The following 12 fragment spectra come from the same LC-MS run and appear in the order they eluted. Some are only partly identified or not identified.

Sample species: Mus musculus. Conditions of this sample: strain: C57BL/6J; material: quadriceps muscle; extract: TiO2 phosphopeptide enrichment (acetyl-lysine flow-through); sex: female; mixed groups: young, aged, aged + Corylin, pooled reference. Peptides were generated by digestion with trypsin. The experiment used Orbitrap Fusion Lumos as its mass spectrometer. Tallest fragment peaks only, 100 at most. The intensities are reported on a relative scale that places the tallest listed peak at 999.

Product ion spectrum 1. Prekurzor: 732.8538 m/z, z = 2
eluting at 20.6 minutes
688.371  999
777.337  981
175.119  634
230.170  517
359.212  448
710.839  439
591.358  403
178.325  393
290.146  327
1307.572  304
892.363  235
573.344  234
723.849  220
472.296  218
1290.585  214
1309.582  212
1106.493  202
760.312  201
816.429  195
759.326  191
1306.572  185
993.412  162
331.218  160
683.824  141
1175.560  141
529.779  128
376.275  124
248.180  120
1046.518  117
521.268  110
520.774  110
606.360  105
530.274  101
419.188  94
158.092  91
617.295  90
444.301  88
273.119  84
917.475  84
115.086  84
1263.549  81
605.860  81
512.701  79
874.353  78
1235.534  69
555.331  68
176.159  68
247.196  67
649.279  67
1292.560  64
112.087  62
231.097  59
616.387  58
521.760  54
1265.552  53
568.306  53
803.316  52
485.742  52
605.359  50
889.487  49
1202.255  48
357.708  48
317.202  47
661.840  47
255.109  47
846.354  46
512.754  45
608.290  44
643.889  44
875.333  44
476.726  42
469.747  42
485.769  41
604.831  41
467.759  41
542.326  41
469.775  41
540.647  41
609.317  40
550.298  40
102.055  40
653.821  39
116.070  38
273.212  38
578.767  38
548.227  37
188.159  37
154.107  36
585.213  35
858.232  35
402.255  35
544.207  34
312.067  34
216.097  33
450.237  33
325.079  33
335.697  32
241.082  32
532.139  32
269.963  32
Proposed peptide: [TMT6plex]-ELTDQTEEDR
ID confidence: 75%
Alternatives: anything else (prob. 25%)
Peak annotations:
688.371 b4
777.337 y6
175.119 y1
230.170 cleaved tag
359.212 b1
290.146 y2
892.363 y7
573.344 b3
723.849 precursor-H2O 2+
472.296 b2
1290.585 b9
1106.493 y9
760.312 y6-NH3
816.429 b5
759.326 y6-H2O
993.412 y8
331.218 a1
1175.560 b8
1046.518 b7
419.188 y3
158.092 y1-NH3
444.301 a2
273.119 y2-NH3
917.475 b6
874.353 y7-H2O
555.331 b3-H2O
649.279 y5
112.087 immonium R-NH3
231.097 int. TE
889.487 a6
875.333 y7-NH3
102.055 immonium E
548.227 y4

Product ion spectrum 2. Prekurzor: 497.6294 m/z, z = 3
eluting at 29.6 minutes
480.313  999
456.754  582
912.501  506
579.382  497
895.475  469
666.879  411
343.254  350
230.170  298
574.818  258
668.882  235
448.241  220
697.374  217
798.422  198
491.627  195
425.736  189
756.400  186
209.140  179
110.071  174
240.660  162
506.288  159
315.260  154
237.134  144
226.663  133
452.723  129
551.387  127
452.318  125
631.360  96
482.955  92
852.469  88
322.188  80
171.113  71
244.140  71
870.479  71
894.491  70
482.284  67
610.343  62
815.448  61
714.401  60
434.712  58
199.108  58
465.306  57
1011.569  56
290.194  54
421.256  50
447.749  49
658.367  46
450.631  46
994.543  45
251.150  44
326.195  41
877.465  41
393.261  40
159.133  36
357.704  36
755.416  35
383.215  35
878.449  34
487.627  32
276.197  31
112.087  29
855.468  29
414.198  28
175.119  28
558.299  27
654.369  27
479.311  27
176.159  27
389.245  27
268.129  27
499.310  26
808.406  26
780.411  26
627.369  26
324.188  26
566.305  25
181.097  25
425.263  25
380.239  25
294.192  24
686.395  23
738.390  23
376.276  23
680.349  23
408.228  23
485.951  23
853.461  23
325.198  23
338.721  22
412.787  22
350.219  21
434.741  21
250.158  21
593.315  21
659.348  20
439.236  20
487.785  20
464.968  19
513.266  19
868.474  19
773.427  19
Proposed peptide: [TMT6plex]-LHVPTSQVRS[Dehydrated]R
ID confidence: 90%
Peak annotations:
480.313 b2
456.754 y8 2+
912.501 y8
579.382 b3
895.475 y8-NH3
343.254 b1
230.170 cleaved tag
574.818 y10 2+
448.241 y8-NH3 2+
697.374 y6-NH3
798.422 y7-NH3
491.627 precursor-H2O 3+
209.140 int. HV-CO
110.071 immonium H
240.660 b2 2+
506.288 y9 2+
315.260 a1
237.134 int. HV
551.387 a3
452.318 a2
171.113 int. PT-CO
244.140 y2
894.491 y8-H2O
482.284 y4-NH3
610.343 y5-NH3
815.448 y7
714.401 y6
199.108 int. PT
1011.569 y9
290.194 b3 2+
447.749 y8-H2O 2+
994.543 y9-NH3
357.704 y6 2+
383.215 y3-NH3
112.087 immonium R-NH3
414.198 int. PTSQ
175.119 y1
389.245 b5 2+
499.310 y4
627.369 y5
566.305 y10-NH3 2+
181.097 int. PT-H2O
380.239 b5-H2O 2+
408.228 y7 2+
325.198 int. VRS[Dehydrated]
338.721 b4 2+
250.158 y4 2+
487.785 b7-H2O 2+
513.266 int. PTSQV

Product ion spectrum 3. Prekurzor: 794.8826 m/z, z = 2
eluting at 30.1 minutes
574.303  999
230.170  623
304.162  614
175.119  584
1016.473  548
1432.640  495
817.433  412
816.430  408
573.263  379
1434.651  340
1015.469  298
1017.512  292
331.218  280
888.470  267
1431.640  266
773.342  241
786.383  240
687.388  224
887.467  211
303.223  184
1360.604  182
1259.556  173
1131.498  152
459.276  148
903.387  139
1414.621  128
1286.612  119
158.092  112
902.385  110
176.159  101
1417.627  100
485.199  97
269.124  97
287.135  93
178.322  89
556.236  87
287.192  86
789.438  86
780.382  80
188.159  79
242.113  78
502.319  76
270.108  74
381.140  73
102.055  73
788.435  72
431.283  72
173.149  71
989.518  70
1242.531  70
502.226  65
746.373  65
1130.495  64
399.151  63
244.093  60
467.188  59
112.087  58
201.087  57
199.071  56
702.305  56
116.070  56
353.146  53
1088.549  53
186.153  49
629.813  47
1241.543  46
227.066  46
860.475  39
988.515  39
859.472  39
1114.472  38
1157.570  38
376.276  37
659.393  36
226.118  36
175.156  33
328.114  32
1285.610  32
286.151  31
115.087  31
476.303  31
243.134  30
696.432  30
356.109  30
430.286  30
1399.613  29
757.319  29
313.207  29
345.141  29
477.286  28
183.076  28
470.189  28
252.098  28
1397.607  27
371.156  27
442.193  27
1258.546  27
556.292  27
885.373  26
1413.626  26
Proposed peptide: [TMT6plex]-TQDIEAEAS[Dehydrated]EER
ID confidence: 65%
Alternatives: [TMT6plex]-TQDIEAEASE[Dehydrated]ER (prob. 15%); [TMT6plex]-TQDIEAEASEE[Dehydrated]R (prob. 10%)
Peak annotations under the best match:
574.303 b3
230.170 cleaved tag
304.162 y2
175.119 y1
817.433 b5 M+1
816.430 b5
573.263 y5
1015.469 y9
331.218 b1
773.342 y7
687.388 b4
887.467 b6
303.223 a1
459.276 b2
158.092 y1-NH3
902.385 y8
485.199 y4-NH3
287.135 y2-NH3
556.236 y5-NH3
270.108 int. EAS[Dehydrated]
102.055 immonium E
788.435 a5
431.283 a2
502.226 y4
1130.495 y10
399.151 int. EAS[Dehydrated]E
244.093 int. QD
112.087 immonium R-NH3
201.087 int. EA
199.071 int. S[Dehydrated]E
702.305 y6
860.475 a6 M+1
859.472 a6
659.393 a4
328.114 int. S[Dehydrated]EE
1285.610 b10
286.151 y2-H2O
243.134 int. IE
183.076 int. EA-H2O
252.098 int. EAS[Dehydrated]-H2O
1258.546 y11
556.292 b3-H2O

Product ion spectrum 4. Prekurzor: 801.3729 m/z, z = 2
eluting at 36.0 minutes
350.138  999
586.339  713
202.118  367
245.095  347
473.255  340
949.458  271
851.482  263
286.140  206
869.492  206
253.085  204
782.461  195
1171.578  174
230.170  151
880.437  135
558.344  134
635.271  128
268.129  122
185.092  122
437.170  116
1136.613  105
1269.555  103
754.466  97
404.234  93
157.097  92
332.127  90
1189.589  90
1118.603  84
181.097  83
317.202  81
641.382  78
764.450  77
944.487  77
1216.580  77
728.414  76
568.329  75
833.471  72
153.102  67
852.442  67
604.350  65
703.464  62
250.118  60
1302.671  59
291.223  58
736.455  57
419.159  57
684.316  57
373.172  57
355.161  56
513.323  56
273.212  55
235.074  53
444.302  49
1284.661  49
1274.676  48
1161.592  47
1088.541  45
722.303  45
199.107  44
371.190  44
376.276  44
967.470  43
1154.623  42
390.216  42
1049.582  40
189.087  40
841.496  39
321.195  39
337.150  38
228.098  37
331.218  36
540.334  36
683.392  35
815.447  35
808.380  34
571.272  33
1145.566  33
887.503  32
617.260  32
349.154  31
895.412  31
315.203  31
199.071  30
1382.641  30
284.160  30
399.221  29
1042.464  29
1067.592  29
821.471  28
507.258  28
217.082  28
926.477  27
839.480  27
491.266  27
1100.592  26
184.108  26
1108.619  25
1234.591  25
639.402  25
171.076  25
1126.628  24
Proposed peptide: [TMT6plex]-SSS[Phospho]LPVSPTSPM[Oxidation]S
ID confidence: 98%
Peak annotations:
350.138 y3
586.339 b4-H3PO4
245.095 int. PM[Oxidation]
473.255 b3-H3PO4
949.458 b7-H2O
286.140 y3-CH4SO
869.492 b7-H3PO4
253.085 y2
782.461 b6-H3PO4
230.170 cleaved tag
880.437 b6
635.271 y6
185.092 int. SP
437.170 y4
404.234 b2
157.097 int. SP-CO
332.127 y3-H2O
181.097 int. PT-H2O
317.202 b1
852.442 a6
419.159 y4-H2O
684.316 b4
373.172 y4-CH4SO
235.074 y2-H2O
722.303 y7
199.107 int. PT
967.470 b7
1154.623 b10-H3PO4
189.087 y2-CH4SO
683.392 b5-H3PO4
571.272 y6-CH4SO
617.260 y6-H2O
284.160 int. PVS
1067.592 b9-H3PO4
1234.591 b10-H2O

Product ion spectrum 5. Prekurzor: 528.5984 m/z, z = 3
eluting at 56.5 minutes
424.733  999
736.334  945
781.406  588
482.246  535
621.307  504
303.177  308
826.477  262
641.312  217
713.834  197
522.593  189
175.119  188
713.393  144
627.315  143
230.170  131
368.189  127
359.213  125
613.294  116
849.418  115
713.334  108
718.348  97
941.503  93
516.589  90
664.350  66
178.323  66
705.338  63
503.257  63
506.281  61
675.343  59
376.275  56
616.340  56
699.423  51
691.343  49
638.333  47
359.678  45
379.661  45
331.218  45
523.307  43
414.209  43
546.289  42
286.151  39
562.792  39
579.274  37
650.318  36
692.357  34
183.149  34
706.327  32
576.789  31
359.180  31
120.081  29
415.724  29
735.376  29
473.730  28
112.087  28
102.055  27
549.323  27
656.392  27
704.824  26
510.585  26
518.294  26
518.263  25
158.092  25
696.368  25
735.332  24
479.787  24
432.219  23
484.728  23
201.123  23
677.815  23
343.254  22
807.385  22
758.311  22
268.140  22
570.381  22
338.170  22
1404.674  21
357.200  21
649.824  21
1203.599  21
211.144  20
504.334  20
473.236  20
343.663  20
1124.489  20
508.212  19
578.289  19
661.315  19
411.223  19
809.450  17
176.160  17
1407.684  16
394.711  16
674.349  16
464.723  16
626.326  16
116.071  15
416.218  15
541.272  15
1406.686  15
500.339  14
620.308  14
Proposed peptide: [TMT6plex]-EFDDLPLAEQR and a sodium ion in place of a proton (+21.982 Da), position not fixed by the fragments
ID confidence: 90%
Peak annotations:
482.246 y8 2+
621.307 b3
303.177 y2
826.477 y7
522.593 precursor-H2O 3+
175.119 y1
713.393 y6
230.170 cleaved tag
359.213 b1
613.294 y10 2+
503.257 y4
506.281 b2
616.340 y5
331.218 a1
414.209 y3-H2O
286.151 y2-NH3
120.081 immonium F
473.730 y8-NH3 2+
112.087 immonium R-NH3
102.055 immonium E
158.092 y1-NH3
696.368 y6-NH3
432.219 y3
758.311 b4
357.200 y6 2+
411.223 int. PLAE
809.450 y7-NH3

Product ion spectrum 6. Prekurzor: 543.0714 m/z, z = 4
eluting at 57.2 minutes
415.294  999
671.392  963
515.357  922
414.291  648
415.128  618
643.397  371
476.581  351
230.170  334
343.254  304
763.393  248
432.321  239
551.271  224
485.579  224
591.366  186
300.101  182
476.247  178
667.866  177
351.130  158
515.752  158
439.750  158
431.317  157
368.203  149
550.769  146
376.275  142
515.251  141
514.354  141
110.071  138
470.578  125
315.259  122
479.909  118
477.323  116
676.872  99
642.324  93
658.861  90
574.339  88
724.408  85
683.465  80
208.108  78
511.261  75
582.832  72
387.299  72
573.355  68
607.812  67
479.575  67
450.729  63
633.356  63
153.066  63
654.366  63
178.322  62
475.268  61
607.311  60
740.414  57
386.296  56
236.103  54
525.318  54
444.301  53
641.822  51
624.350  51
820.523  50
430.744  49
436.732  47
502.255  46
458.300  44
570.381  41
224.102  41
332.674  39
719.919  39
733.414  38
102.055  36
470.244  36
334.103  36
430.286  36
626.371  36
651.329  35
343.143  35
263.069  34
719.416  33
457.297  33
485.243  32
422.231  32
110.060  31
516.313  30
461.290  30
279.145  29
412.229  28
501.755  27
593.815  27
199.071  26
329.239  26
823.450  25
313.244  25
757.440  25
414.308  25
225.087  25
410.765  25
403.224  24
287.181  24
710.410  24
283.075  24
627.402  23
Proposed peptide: [TMT6plex]-VQLLHTQN[Deamidated]TSLINTK[TMT6plex]
ID confidence: 80%
Alternatives: [TMT6plex]-VQLLHTQ[Deamidated]NTSLINTK[TMT6plex] (prob. 10%)
Peak annotations under the best match:
230.170 cleaved tag
591.366 y3
667.866 b10-H2O 2+
376.275 y1
110.071 immonium H
477.323 y2
676.872 b10 2+
574.339 y3-NH3
724.408 b11-H2O 2+
683.465 b4
582.832 b8 2+
573.355 y3-H2O
633.356 b9 2+
525.318 b7 2+
624.350 b9-H2O 2+
820.523 b5
570.381 b3
733.414 b11 2+
457.297 b2
516.313 b7-H2O 2+
461.290 b6 2+
329.239 b1
410.765 b5 2+
287.181 y3-H2O 2+

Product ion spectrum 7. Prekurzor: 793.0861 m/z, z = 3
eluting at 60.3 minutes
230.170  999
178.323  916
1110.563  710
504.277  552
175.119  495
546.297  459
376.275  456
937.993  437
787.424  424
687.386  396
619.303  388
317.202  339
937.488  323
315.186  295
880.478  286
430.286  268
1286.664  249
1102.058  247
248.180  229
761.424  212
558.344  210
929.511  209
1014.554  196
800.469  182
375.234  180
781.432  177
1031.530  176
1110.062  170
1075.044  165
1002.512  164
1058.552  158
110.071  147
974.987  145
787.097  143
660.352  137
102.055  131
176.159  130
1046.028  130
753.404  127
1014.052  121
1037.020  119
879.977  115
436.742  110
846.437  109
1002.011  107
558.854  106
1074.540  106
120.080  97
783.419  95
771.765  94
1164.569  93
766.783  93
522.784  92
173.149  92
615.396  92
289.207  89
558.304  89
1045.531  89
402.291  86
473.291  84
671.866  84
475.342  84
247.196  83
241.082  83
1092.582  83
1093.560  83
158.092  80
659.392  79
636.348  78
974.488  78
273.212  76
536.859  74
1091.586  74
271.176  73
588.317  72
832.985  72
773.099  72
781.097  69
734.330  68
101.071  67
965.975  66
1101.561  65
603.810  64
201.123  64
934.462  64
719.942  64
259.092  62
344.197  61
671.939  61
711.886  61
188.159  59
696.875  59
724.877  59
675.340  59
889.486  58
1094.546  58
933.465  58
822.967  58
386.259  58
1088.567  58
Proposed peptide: [TMT6plex]-SIQEIQ[Deamidated]ELDK[TMT6plex]DDESLR
ID confidence: 99%
Peak annotations:
230.170 cleaved tag
504.277 y4
175.119 y1
546.297 y7 2+
937.993 b12 2+ M+1
687.386 b4
619.303 y5
317.202 b1
937.488 b12 2+
430.286 b2
1286.664 b9
558.344 b3
929.511 b6
800.469 b5
375.234 y3
1002.512 b13 2+ M+1
1058.552 b7
974.987 y14 2+ M+1
660.352 y9 2+
102.055 immonium E
1046.028 b14 2+ M+1
1037.020 b14-NH3 2+
879.977 b11 2+
1002.011 b13 2+
289.207 a1
1045.531 b14 2+
402.291 a2
1092.582 y7 M+1
1093.560 b15-NH3 2+
158.092 y1-NH3
659.392 a4
974.488 y14 2+
1091.586 y7
271.176 y2-NH3
588.317 int. DK[TMT6plex]D
734.330 y6
101.071 immonium Q
965.975 y14-NH3 2+
603.810 y8 2+
724.877 y10 2+

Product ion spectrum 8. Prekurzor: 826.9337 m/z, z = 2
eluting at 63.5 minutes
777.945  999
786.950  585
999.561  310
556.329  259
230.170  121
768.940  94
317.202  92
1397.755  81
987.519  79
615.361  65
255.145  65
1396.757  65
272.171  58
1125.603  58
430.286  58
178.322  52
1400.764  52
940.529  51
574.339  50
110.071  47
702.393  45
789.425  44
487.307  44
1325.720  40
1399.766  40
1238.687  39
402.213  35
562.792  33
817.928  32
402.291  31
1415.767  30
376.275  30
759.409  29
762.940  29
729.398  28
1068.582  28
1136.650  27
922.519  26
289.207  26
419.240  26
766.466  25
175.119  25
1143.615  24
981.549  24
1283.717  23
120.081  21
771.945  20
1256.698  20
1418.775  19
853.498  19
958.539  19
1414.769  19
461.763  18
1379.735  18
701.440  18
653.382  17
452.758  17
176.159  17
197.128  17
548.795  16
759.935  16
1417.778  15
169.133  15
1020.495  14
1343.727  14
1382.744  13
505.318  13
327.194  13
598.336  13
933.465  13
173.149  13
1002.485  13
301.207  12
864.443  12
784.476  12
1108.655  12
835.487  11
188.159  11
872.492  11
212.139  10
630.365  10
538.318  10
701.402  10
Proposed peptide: [TMT6plex]-SLGS[Phospho]PLSSPVFPR
ID confidence: 99%
Peak annotations:
777.945 precursor-H3PO4 2+
999.561 y9
556.329 b4-H3PO4
230.170 cleaved tag
317.202 b1
615.361 y5
255.145 y2-NH3
272.171 y2
1125.603 y11-H3PO4
430.286 b2
940.529 b8-H3PO4
702.393 y6
789.425 y7
487.307 b3
1238.687 y12-H3PO4
402.213 y3-NH3
817.928 precursor-H2O 2+
402.291 a2
1068.582 y10-H3PO4
1136.650 b10-H3PO4
289.207 a1
419.240 y3
766.466 b6-H3PO4
175.119 y1
981.549 y9-H2O
1283.717 b11-H3PO4
120.081 immonium F
853.498 b7-H3PO4
653.382 b5-H3PO4
197.128 int. PV
169.133 int. PV-CO
1020.495 b8-H2O
598.336 y5-NH3
933.465 b7-H2O
864.443 b6

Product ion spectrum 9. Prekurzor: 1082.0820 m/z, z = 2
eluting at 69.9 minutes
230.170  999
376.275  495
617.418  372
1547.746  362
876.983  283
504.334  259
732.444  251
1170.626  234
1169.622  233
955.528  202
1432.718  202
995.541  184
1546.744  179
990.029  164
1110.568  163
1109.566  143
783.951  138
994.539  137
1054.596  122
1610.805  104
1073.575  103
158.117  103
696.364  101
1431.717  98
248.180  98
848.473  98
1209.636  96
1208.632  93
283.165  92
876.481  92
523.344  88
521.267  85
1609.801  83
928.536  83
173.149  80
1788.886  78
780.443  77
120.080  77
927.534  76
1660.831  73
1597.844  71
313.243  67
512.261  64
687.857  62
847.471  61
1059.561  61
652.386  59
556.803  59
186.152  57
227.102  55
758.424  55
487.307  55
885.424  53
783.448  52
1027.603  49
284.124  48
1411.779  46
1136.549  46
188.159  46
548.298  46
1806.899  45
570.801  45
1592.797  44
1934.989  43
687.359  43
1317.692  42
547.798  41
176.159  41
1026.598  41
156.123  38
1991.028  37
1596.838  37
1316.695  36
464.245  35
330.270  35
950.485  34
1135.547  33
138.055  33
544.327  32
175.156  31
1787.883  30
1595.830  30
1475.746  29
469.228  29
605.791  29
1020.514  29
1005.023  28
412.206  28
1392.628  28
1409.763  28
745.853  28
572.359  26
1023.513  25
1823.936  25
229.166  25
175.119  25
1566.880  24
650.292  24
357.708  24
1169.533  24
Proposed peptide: [TMT6plex]-IPEGEK[Lactyl]VDFDDIQK[TMT6plex]
ID confidence: 75%
Alternatives: anything else (prob. 25%)
Peak annotations:
230.170 cleaved tag
376.275 y1
617.418 y3
504.334 y2
732.444 y4
1170.626 b8 M+1
1169.622 b8
955.528 b6
1546.744 b11
1110.568 y7 M+1
1109.566 y7
994.539 y6
1054.596 b7
1073.575 precursor-NH3 2+
696.364 y9-NH3 2+
1431.717 b10
1209.636 y8 M+1
1208.632 y8
928.536 a6 M+1
120.080 immonium F
927.534 a6
847.471 y5
487.307 y2-NH3
1027.603 a7 M+1
284.124 int. PEG
1317.692 b9 M+1
1026.598 a7
1316.695 b9
1787.883 b13

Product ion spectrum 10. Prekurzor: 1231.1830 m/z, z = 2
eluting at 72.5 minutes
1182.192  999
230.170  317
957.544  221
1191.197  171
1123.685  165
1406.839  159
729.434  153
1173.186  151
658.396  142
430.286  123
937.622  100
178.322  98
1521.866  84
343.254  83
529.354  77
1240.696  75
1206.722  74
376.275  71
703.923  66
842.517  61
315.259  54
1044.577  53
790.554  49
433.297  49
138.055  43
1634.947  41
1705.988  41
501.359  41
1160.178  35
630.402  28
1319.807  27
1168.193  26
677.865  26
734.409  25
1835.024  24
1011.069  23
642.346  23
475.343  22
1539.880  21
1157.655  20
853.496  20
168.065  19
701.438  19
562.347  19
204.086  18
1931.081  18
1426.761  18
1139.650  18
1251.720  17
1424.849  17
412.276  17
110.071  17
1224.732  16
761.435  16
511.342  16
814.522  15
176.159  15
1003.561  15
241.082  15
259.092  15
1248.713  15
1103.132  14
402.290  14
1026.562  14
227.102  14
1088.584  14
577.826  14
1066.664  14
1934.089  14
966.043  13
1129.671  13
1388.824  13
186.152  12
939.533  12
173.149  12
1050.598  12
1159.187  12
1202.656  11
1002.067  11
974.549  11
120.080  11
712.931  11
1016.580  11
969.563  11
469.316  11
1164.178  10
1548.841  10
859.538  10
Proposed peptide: [TMT6plex]-LSVEALN[Deamidated]S[Phospho]LTGEFK[TMT6plex]GK[TMT6plex]
ID confidence: 90%
Peak annotations:
1182.192 precursor-H3PO4 2+
230.170 cleaved tag
957.544 b7
1123.685 y6
1406.839 y9-H3PO4
729.434 b5
658.396 b4
430.286 b2
937.622 y4
1521.866 y10-H3PO4
343.254 b1
529.354 b3
1240.696 b10-H3PO4
1206.722 y7-H2O
376.275 y1
703.923 y9-H3PO4 2+
842.517 b6
315.259 a1
790.554 y3
433.297 y2
1634.947 y11-H3PO4
1705.988 y12-H3PO4
501.359 a3
630.402 a4
1319.807 y8-H2O
1835.024 y13-H3PO4
1011.069 y15-H3PO4 2+
853.496 y12-H3PO4 2+
701.438 a5
1931.081 b14-H3PO4
1426.761 b12-H3PO4
1139.650 b9-H3PO4
412.276 b2-H2O
1224.732 y7
761.435 y10-H3PO4 2+
511.342 b3-H2O
814.522 a6
402.290 a2
1026.562 b8-H3PO4
1066.664 y5
1934.089 y14-H3PO4
966.043 b14-H3PO4 2+
939.533 b7-H2O
120.080 immonium F

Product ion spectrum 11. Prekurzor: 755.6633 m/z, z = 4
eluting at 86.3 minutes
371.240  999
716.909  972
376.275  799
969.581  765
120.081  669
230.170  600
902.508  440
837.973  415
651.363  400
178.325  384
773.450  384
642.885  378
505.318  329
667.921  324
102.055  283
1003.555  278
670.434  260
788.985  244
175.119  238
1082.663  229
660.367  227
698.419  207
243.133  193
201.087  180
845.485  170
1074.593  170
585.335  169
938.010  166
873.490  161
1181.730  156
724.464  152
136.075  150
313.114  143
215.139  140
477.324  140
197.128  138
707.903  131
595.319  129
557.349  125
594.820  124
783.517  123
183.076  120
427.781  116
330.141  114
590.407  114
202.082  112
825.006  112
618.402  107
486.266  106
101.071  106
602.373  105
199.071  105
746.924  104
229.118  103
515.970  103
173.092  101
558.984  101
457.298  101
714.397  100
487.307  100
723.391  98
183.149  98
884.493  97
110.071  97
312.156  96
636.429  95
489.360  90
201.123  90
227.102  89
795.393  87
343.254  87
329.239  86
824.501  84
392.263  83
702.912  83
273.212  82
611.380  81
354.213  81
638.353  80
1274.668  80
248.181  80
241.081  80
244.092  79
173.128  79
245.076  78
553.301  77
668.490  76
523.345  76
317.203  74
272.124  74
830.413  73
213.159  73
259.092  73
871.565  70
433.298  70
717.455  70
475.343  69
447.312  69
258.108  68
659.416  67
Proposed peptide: [TMT6plex]-GLLRPS[Phospho]TATLLLEAQ[Deamidated]AATGFLVDPVR
ID confidence: 85%
Alternatives: anything else (prob. 15%)
Peak annotations:
371.240 y3
716.909 b11 2+
120.081 immonium F
230.170 cleaved tag
902.508 y8
837.973 b13 2+
651.363 b10-H2O 2+
773.450 b12 2+
667.921 b11-H3PO4 2+
102.055 immonium E
1003.555 y9
788.985 b13-H3PO4 2+
175.119 y1
660.367 b10 2+
698.419 y6
243.133 int. LE
201.087 int. EA
845.485 y7
1074.593 y10
585.335 y5
938.010 b15 2+
873.490 b14 2+
724.464 b12-H3PO4 2+
215.139 int. TL
197.128 int. PV
707.903 b11-H2O 2+
595.319 b9-H2O 2+ M+1
594.820 b9-H2O 2+
183.076 int. EA-H2O
825.006 b14-H3PO4 2+ M+1
486.266 y4
173.092 int. TA
884.493 y8-H2O
312.156 int. VDP
824.501 b14-H3PO4 2+
611.380 b10-H3PO4 2+
354.213 y3-NH3
1274.668 y12
553.301 b8 2+
272.124 int. AQ[Deamidated]A
213.159 int. LV

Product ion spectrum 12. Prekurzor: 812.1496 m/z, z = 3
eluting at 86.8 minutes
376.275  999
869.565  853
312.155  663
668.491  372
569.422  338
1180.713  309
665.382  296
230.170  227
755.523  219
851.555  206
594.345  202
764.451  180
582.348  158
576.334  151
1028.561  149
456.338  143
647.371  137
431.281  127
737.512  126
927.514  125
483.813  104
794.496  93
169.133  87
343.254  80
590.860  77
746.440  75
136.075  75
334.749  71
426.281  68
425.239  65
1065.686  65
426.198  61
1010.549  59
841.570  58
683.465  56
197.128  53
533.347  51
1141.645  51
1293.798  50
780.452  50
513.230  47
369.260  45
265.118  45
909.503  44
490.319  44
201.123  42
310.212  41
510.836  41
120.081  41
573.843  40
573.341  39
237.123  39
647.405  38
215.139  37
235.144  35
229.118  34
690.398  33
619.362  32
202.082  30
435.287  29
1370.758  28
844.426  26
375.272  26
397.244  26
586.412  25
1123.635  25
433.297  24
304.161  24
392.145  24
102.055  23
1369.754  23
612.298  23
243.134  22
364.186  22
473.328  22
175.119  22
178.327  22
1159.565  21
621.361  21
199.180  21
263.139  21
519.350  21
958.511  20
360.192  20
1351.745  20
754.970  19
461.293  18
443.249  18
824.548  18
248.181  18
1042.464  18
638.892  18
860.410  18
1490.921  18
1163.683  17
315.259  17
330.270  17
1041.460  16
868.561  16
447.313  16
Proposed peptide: [TMT6plex]-LLIVSNPVDILTYVAW[Dioxidation]K[TMT6plex]
ID confidence: 90%
Peak annotations:
376.275 y1
869.565 b6
312.155 int. PVD
668.491 b4
569.422 b3
1180.713 b9
665.382 y3
230.170 cleaved tag
755.523 b5
851.555 b6-H2O
594.345 y2
764.451 y4
576.334 y2-H2O
1028.561 y6
456.338 b2
647.371 y3-H2O
737.512 b5-H2O
927.514 y5
169.133 int. PV-CO
343.254 b1
746.440 y4-H2O
136.075 immonium Y
425.239 int. PVDI
1065.686 b8
426.198 int. NPVD
1010.549 y6-H2O
841.570 a6
197.128 int. PV
1141.645 y7
1293.798 b10
265.118 int. TY
201.123 int. DI-CO
237.123 int. TY-CO
215.139 int. LT
235.144 int. YV-CO
229.118 int. DI
202.082 int. SN
1370.758 y9 M+1
1123.635 y7-H2O
1369.754 y9
364.186 int. TYV
263.139 int. YV
1351.745 y9-H2O
443.249 int. DILT
1163.683 b9-NH3
315.259 a1